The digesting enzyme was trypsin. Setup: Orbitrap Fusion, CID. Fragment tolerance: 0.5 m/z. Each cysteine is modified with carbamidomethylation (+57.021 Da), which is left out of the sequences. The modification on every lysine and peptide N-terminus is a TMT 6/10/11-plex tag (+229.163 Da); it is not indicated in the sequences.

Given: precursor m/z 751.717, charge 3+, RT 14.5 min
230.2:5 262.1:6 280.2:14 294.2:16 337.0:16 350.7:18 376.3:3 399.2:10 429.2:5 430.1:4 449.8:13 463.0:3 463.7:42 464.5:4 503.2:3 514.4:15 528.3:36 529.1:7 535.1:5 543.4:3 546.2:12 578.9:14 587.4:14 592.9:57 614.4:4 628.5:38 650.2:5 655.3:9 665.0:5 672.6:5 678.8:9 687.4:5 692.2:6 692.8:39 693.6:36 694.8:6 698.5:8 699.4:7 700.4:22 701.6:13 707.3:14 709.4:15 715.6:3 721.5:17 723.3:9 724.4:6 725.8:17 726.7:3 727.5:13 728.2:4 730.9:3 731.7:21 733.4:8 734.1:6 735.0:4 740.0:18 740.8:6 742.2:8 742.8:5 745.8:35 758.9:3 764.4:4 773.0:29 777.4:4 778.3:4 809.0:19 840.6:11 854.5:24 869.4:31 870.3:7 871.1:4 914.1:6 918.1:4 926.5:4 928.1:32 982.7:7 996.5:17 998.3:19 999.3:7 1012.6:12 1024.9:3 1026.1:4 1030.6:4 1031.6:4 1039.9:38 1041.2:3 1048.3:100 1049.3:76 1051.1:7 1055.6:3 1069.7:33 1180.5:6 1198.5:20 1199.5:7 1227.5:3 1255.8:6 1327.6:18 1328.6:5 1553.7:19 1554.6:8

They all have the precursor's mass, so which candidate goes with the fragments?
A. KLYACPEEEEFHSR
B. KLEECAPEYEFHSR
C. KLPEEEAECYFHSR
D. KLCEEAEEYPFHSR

Answer: C
Ion matches (b and y): 14 for A, 13 for B, 29 for C and 14 for D.

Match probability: 0.99
Peak labels: 262.1 = y(2), 294.2 = b(1)++, 350.7 = b(2)++, 399.2 = y(3), 463.7 = b(4)++, 528.3 = b(5)++, 546.2 = y(4), 587.4 = b(1), 592.9 = b(6)++, 628.5 = b(7)++, 655.3 = y(10)-H2O++, 672.6 = a(2), 692.8 = b(8)++, 709.4 = y(5), 745.8 = precursor-H2O+++, 773.0 = b(9)++, 777.4 = y(12)++, 854.5 = b(10)++, 869.4 = y(6), 870.3 = y(6) 13C, 926.5 = b(4), 928.1 = b(11)++, 996.5 = b(12)++, 998.3 = y(7), 999.3 = y(7) 13C, 1039.9 = b(13)++, 1055.6 = b(5), 1069.7 = y(8), 1180.5 = y(9)-H2O, 1198.5 = y(9), 1199.5 = y(9) 13C, 1255.8 = b(7), 1327.6 = y(10), 1328.6 = y(10) 13C, 1553.7 = y(12), 1554.6 = y(12) 13C